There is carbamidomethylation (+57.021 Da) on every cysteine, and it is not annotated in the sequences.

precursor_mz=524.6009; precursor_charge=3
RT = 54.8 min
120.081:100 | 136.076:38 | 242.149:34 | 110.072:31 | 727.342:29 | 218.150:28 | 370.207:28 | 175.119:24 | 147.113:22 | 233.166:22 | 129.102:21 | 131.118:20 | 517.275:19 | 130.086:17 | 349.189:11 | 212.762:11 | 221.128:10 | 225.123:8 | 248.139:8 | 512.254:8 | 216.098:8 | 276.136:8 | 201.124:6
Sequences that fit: {"IQQFLSQNTYMAK": "confident, 99%"}
Calculated monoisotopic mass: 1570.7814 Da
Error: -0.3 ppm
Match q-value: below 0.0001
Peak identities: 120.081: immonium F | 129.102: y1-H2O | 130.086: y1-NH3 | 136.076: immonium Y | 147.113: y1 | 201.124: y2-NH3 | 216.098: int(SQ) | 218.150: y2 | 225.123: b2-NH3 | 242.149: b2 | 248.139: int(QF-CO) | 276.136: int(QF) | 349.189: y3 | 370.207: b3 | 512.254: y4 | 517.275: b4 | 727.342: y6

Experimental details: Sampled organism(s): Microbacterium sp. Proteins were separated by SDS-PAGE, gel bands were excised and digested with trypsin, and peptides were analysed by nanoLC-MS/MS with a 180-min gradient on a Q Exactive HF. Sample details: strain: HG3. The sample was digested using trypsin. Instrument | Q Exactive HF.